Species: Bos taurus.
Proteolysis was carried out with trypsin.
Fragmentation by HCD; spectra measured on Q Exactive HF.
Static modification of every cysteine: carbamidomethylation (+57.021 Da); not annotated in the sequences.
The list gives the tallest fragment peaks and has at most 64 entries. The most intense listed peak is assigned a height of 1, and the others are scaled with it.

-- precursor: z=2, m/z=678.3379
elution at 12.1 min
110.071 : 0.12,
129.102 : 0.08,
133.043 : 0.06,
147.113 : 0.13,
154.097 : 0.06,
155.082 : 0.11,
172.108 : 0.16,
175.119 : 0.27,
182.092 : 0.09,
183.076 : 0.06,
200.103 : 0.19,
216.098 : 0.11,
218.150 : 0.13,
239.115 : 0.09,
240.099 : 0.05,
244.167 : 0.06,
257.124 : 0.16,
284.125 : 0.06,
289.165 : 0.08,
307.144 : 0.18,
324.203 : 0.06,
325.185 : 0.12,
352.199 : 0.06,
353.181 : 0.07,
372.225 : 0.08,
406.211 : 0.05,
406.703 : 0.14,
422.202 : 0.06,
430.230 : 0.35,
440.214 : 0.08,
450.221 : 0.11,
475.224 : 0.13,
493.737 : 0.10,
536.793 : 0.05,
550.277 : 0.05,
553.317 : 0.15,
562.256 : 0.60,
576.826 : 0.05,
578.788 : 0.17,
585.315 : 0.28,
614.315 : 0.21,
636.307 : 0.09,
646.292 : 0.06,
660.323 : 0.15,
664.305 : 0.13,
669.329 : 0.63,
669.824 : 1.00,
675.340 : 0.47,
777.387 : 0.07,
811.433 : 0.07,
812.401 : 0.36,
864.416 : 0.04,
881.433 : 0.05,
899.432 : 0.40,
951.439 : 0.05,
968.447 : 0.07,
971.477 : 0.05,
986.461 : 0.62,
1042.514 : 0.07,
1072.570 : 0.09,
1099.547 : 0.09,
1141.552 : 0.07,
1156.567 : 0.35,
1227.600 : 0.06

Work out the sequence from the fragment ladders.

Precursor m/z = 678.3379, charge = 2+, neutral mass = 1354.661 Da.

y series, read from the C-terminus, beginning at water plus a proton (19.018):
y1 175.119: +156.101 = R
y? 475.224: +300.105 = tentatively H + Y, or N + W, order unknown
y? 562.256: +87.032 = S
y? 675.340: +113.084 = L/I
y? 812.401: +137.061 = H
y? 899.432: +87.031 = S
y? 986.461: +87.029 = S
y? 1099.547: +113.086 = L/I
y? 1156.567: +57.020 = G
y? 1227.600: +71.033 = A
Gap from the last y ion to MH+: 128.07 = Q

We read the b series from the N-terminus, starting from a proton (1.007):
b2 200.103: +199.096 = tentatively A + Q, order unknown
b3 257.124: +57.021 = G

The steps fix QAGLSSHLS(300.105 Da)R, where a mass stands for residues that they leave open. Any L could be I.

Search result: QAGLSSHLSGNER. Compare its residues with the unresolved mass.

300.105 Da is GNE, whose residues add up to 300.107.
Whole peptide: calculated 1354.659 Da, measured 1354.661.

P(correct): 99%
Matched peaks:
| m/z | ion |
|---|---|
| 110.07 | imm H |
| 172.11 | a_2 |
| 175.12 | y_1 |
| 182.09 | b_2-H2O |
| 183.08 | b_2-NH3 |
| 200.10 | b_2 |
| 239.12 | b_3-H2O |
| 240.10 | b_3-NH3 |
| 257.12 | b_3 |
| 352.20 | b_4-H2O |
| 353.18 | b_4-NH3 |
| 406.70 | y_7++ |
| 440.21 | b_5-NH3 |
| 450.22 | y_8++ |
| 475.22 | y_4 |
| 493.74 | y_9++ |
| 550.28 | y_10++ |
| 562.26 | y_5 |
| 578.79 | y_11++ |
| 664.31 | b_7-NH3 |
| 669.33 | prec-H2O++ |
| 669.82 | prec-NH3++ |
| 675.34 | y_6 |
| 777.39 | b_8-NH3 |
| 812.40 | y_7 |
| 864.42 | b_9-NH3 |
| 899.43 | y_8 |
| 968.45 | y_9-H2O |
| 986.46 | y_9 |
| 1099.55 | y_10 |
| 1156.57 | y_11 |
| 1227.60 | y_12 |